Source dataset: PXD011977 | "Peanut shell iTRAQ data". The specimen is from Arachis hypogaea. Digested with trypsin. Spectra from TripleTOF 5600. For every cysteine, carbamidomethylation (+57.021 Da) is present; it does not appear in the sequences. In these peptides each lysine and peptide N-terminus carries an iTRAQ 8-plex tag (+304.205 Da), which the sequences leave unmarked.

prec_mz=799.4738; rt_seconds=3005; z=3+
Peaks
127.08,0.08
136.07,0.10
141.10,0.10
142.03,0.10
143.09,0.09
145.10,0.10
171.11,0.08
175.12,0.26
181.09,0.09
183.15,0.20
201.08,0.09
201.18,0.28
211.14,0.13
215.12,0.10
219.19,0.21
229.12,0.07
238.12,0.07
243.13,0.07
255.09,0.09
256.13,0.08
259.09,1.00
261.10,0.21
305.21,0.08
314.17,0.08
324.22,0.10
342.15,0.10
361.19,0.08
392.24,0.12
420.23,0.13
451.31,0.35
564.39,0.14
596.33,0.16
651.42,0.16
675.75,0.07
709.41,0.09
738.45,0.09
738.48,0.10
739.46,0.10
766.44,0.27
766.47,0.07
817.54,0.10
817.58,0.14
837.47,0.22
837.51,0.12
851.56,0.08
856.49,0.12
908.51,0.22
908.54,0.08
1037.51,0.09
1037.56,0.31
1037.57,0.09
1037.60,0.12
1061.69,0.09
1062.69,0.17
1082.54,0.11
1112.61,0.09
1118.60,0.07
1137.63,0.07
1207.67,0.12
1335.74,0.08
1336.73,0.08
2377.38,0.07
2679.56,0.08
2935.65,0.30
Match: SFGLGAAEVAQPILSSIK
Confidence: 99%
Alternative assignments: nothing close
Mods: only the fixed ones; Formula: C95[13C]14H182N26[15N]2O31; Monoisotopic mass: 2395.3936 Da; Explained intensity: 29%; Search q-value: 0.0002; Source protein: RAN GTPase-activating protein (Ahy_B09g100093, A0A444XVP1); Protein positions: 161-178; Organism: Arachis hypogaea
Identified fragments:
392.24  b1+
451.31  y1+
564.39  y2+
596.33  b3+
651.42  y3+
709.41  b4+
738.48  y4+
766.44  b5+
837.47  b6+
851.56  y5+
908.51  b7+
1037.56  b8+
1061.69  y7+
1118.60  b9-H2O+
1207.67  b10+
1335.74  b11+